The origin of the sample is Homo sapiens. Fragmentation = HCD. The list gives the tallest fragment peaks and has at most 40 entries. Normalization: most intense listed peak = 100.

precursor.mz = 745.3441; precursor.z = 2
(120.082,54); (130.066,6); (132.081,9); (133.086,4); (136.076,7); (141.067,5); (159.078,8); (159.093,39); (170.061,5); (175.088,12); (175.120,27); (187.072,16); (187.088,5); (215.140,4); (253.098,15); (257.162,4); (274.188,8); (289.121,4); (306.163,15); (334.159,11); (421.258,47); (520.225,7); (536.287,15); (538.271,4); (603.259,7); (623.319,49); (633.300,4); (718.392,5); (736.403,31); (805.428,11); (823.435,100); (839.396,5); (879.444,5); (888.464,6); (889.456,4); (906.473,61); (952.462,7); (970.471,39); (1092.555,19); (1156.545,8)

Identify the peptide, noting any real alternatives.
GEFWM(ox)SLSDFVR
Probability correct: 0.99

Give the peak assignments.
  120.082 Imm-F
  159.078 a2
  159.093 Imm-W
  175.120 y1
  187.072 b2
  257.162 y2-NH3
  274.188 y2
  306.163 FW-CO internal
  334.159 FW internal
  421.258 y3
  520.225 b4
  536.287 y4
  603.259 b5-CH4SO
  623.319 y5
  718.392 y6-H2O
  736.403 y6
  805.428 y7-H2O
  823.435 y7
  906.473 y8-CH4SO
  952.462 y8-H2O
  970.471 y8
  1092.555 y9-CH4SO
  1156.545 y9

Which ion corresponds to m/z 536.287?
m/z 536.287 corresponds to y4, i.e. the last 4 residues (DFVR), charge 1+.